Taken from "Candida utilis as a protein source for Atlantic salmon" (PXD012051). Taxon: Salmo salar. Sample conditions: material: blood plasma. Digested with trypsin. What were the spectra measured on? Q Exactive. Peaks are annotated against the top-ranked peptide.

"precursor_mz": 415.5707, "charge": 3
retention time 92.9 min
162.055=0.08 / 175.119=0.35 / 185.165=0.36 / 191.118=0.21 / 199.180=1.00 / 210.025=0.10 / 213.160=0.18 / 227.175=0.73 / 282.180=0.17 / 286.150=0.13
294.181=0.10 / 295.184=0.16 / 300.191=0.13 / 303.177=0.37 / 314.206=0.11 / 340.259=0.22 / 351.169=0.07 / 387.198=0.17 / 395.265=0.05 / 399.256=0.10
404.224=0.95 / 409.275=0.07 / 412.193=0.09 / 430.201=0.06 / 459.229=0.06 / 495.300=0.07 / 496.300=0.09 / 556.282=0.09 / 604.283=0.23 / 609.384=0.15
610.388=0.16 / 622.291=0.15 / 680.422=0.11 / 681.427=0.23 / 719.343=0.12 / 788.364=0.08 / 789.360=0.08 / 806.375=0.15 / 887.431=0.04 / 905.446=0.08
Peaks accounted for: y1 = 175.12 | IV-28 internal = 185.17 | a2 = 199.18 | IV internal = 213.16 | b2 = 227.18 | IVS-18 internal = 282.18 | y2-17 = 286.15 | IVS internal = 300.19 | y2 = 303.18 | b3 = 340.26 | y5-18^2+ = 351.17 | y3-17 = 387.20 | y3 = 404.22 | y4-18 = 604.28 | y4 = 622.29 | y5 = 719.34 | y6-18 = 788.36 | y6-18 iso1 = 789.36 | y6 = 806.38 | y7-18 = 887.43 | y7 = 905.45
What it could be:
1) LLIVSPW[Dioxidation]TQR | 0.90
PTMs: dioxidation on W7 | Matched intensity: 73% | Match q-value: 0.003